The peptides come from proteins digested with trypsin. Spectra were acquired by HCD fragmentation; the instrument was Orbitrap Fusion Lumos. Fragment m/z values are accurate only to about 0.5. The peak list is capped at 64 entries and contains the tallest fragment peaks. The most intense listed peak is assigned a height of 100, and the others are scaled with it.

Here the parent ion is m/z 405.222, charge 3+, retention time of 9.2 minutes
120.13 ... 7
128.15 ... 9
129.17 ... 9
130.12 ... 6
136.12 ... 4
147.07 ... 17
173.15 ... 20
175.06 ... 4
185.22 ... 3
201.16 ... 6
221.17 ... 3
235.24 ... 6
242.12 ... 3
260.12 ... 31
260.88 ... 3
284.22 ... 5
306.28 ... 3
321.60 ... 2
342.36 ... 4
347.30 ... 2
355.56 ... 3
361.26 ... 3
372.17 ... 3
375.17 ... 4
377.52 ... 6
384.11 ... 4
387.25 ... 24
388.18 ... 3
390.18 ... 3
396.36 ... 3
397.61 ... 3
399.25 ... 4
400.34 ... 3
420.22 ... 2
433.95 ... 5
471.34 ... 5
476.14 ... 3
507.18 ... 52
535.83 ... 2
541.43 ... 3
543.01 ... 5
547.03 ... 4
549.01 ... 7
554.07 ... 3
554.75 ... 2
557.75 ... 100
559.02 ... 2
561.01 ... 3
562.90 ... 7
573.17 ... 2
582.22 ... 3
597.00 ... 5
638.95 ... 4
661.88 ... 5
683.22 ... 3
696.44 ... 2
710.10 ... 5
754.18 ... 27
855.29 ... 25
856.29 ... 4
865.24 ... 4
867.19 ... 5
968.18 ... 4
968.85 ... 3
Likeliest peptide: VTAERNPADLK
Reliability: secure, 99%
Modifications: none
Elemental formula: C51H88N16O18
Monoisotopic mass: 1212.6463 Da
Share of listed intensity explained: 45%
Cleavages seen: 5 of 10
Order not fixed by the main ion series: A3-A8
Interpreted peaks:
147.07,y1
173.15,a2
201.16,b2
260.12,y2
375.17,y3
420.22,b8²⁺
507.18,y9²⁺
557.75,y10²⁺